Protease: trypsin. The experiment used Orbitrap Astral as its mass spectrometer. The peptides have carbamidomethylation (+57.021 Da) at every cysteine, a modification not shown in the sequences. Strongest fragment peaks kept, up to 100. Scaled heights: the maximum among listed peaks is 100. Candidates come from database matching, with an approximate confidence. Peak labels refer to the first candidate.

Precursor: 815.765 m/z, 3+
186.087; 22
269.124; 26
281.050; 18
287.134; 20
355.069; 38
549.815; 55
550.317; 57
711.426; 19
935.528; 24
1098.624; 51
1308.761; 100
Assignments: y10 = 1098.624, y10²⁺ = 549.815, y12 = 1308.761, y13²⁺ = 711.426, b2 = 186.087, b3 = 287.134, b3-H2O = 269.124, y10²⁺ isotope = 550.317
Top candidate: GQTIADSMGYIPLPASVVDQVRK
Match confidence: low
Observed mass: 2444.273 Da